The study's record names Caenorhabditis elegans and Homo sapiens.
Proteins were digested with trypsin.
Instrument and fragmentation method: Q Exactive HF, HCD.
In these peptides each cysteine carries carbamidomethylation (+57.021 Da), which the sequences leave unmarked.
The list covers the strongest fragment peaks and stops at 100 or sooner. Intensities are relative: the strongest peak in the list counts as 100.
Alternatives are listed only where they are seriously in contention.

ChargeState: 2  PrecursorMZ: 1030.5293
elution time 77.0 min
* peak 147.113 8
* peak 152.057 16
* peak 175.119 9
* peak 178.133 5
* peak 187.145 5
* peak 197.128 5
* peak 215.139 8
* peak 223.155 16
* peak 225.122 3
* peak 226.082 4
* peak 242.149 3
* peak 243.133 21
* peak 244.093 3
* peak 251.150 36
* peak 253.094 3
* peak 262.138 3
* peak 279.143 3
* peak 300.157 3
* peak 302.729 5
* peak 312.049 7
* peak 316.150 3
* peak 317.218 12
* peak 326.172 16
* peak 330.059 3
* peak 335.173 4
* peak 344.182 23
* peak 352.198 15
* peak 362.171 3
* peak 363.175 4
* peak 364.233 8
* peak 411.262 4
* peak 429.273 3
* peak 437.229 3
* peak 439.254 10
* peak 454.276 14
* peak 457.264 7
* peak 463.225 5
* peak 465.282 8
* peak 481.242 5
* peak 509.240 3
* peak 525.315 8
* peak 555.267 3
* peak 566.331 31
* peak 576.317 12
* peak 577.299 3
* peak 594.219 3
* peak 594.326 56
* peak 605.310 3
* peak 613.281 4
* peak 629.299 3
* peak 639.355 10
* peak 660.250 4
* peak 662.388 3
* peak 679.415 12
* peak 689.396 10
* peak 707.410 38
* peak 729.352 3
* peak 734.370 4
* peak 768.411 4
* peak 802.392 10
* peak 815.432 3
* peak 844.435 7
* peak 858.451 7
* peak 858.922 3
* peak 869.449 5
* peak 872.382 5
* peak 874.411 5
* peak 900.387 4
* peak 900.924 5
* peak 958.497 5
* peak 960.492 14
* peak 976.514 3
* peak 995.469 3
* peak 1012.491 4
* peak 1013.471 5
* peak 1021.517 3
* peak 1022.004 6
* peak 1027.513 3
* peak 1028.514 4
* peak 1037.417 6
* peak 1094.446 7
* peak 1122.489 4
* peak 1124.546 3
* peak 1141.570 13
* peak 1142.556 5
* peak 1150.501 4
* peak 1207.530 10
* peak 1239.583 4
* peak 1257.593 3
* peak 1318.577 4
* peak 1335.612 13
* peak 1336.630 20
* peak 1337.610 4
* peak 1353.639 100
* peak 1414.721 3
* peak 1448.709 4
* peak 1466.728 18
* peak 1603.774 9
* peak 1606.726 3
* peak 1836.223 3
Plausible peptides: {"IETIHLPDNGTTENAHGLK": "99%"}
Calculated monoisotopic mass: 2059.0334 Da; Source protein: Phosphatidylinositol transfer protein N-terminal domain-containing protein (CELE_Y54F10AR.1, Q965T2); Location: 117-135; Organism: Caenorhabditis elegans; Measured neutral mass: 2059.044 Da
Fragment annotation: 147.113 is y1 | 215.139 is a2 | 223.155 is internal IH-CO | 225.122 is b2-H2O | 226.082 is internal EN-H2O | 243.133 is b2 | 244.093 is internal EN | 251.150 is internal IH | 317.218 is y3 | 326.172 is b3-H2O | 344.182 is b3 | 352.198 is internal TIH | 364.233 is internal IHL | 429.273 is a4 | 439.254 is b4-H2O | 454.276 is y4 | 457.264 is b4 | 465.282 is internal TIHL | 481.242 is internal ETIH | 525.315 is y5 | 566.331 is a5 | 576.317 is b5-H2O | 594.326 is b5 | 639.355 is y6 | 679.415 is a6 | 689.396 is b6-H2O | 707.410 is b6 | 768.411 is y7 | 802.392 is y15 2+ | 858.922 is y16 2+ | 869.449 is y8 | 900.924 is b17 2+ | 1021.517 is precursor-H2O 2+ | 1022.004 is precursor-NH3 2+ | 1027.513 is y10 | 1028.514 is y10 13C | 1124.546 is y11-NH3 | 1141.570 is y11 | 1335.612 is y13-H2O | 1336.630 is y13-NH3 | 1353.639 is y13 | 1448.709 is y14-H2O | 1466.728 is y14 | 1603.774 is y15